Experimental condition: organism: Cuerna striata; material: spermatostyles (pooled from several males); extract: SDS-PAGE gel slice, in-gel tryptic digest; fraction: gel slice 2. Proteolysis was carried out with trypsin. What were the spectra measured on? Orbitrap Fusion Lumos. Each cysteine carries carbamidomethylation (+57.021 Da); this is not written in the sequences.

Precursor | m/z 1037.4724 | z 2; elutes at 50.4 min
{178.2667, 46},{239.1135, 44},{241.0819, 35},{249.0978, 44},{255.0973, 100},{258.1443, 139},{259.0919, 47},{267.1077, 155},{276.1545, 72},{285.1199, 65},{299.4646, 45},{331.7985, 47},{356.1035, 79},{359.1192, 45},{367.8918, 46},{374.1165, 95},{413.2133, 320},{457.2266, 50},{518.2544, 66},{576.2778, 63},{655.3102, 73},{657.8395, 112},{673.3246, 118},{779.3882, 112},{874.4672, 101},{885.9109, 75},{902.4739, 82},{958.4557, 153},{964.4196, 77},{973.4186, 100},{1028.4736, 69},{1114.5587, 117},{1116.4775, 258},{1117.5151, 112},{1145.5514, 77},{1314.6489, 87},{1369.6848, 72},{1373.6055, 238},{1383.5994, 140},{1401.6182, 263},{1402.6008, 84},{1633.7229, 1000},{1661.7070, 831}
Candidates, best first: {"[Acetyl]-TEEDQDSLRPTSPYHEK": "almost certain"}
PTMs: acetylation on the N-terminus; Calculated monoisotopic mass: 2072.9287 Da; Precursor error: +0.7 ppm; Matched intensity: 79%; Bond coverage: 9 of 16; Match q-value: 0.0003; Protein: Uncharacterized protein (g.37650, A0A1B6GP07); Precursor neutral mass: 2072.930 Da; Order taken from the database: T1-D4, Q5-D6, S7-L8, P10-S12
Assigned peaks:
{178.2667, 46} = unassigned,{239.1135, 44} = HE-CO internal,{241.0819, 35} = EE-H2O internal,{249.0978, 44} = HE-H2O internal,{255.0973, 100} = b2-H2O,{258.1443, 139} = y2-H2O,{259.0919, 47} = EE internal,{267.1077, 155} = HE internal,{276.1545, 72} = y2,{285.1199, 65} = unassigned,{299.4646, 45} = unassigned,{331.7985, 47} = unassigned,{356.1035, 79} = unassigned,{359.1192, 45} = DQD internal,{367.8918, 46} = unassigned,{374.1165, 95} = EED internal,{413.2133, 320} = y3,{457.2266, 50} = unassigned,{518.2544, 66} = unassigned,{576.2778, 63} = y4,{655.3102, 73} = y5-H2O,{657.8395, 112} = y11 2+,{673.3246, 118} = y5,{779.3882, 112} = y13 2+,{874.4672, 101} = unassigned,{885.9109, 75} = unassigned,{902.4739, 82} = unassigned,{958.4557, 153} = y8,{964.4196, 77} = b16 2+,{973.4186, 100} = unassigned,{1028.4736, 69} = prec-H2O 2+,{1114.5587, 117} = y9,{1116.4775, 258} = b9,{1117.5151, 112} = unassigned,{1145.5514, 77} = unassigned,{1314.6489, 87} = unassigned,{1369.6848, 72} = unassigned,{1373.6055, 238} = a12,{1383.5994, 140} = b12-H2O,{1401.6182, 263} = b12,{1402.6008, 84} = unassigned,{1633.7229, 1000} = a14,{1661.7070, 831} = b14